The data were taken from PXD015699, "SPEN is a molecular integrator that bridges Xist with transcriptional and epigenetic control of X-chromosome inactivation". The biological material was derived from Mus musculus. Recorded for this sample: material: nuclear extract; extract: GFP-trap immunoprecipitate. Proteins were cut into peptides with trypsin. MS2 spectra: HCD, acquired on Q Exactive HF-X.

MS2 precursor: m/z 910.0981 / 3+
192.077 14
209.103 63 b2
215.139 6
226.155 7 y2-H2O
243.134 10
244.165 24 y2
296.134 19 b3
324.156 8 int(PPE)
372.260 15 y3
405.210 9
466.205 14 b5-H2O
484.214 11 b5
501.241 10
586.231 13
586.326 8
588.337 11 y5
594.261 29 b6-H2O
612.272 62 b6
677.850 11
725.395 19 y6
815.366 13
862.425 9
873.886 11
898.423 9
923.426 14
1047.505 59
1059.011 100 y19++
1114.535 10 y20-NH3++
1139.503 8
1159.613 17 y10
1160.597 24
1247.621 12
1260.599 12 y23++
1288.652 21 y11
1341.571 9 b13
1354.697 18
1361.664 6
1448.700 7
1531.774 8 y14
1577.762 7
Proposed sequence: AHSSTQPPEFDSGVETFSVHTDKPK, secure
Molecular formula: C119H178N32O42 | Calculated monoisotopic mass: 2727.2776 Da | Error: -1.9 ppm | Backbone bonds with an ion: 12 of 24 | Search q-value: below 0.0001 | Measured neutral mass: 2727.272 Da | Stretches of unproven order: A1-H2, S4-T5, P7-D11, S12-G13, T16-V19, T21-D22, P24-K25